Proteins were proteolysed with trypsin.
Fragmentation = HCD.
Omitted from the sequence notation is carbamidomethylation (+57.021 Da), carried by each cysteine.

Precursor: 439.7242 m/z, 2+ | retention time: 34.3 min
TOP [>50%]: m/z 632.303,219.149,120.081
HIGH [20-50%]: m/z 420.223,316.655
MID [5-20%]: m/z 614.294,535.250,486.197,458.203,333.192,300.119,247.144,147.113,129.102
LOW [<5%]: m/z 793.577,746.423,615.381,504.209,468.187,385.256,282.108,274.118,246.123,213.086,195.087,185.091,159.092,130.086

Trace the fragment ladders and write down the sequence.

The precursor ion (m/z 439.7242, charge 2+) has a neutral mass of 877.434 Da.

Reading from the C-terminal end, the y series starts at water plus a proton (19.018):
y1 147.113: +128.095 = K
y2 333.192: +186.079 = W
y3 420.223: +87.031 = S
y4 535.250: +115.027 = D
y5 632.303: +97.053 = P
The gap from the last y ion to the whole peptide (MH+) is 246.14, which corresponds to possibly F + V (order not shown)

These singly charged ions give only part of the sequence: [gap 246.14]PDSWK.

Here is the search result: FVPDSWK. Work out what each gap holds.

Gap 246.14 -> FV (246.137)
Whole peptide: calculated 877.433 Da, measured 877.434.

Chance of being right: 99%
Annotated peaks: 120.081 = immonium F, 129.102 = y1-H2O, 130.086 = y1-NH3, 147.113 = y1, 159.092 = immonium W, 185.091 = int(PD-CO), 213.086 = int(PD), 219.149 = a2, 246.123 = int(SW-CO), 247.144 = b2, 274.118 = int(SW), 282.108 = int(PDS-H2O), 300.119 = int(PDS), 316.655 = y5 2+, 333.192 = y2, 420.223 = y3, 486.197 = int(PDSW), 535.250 = y4, 614.294 = y5-H2O, 632.303 = y5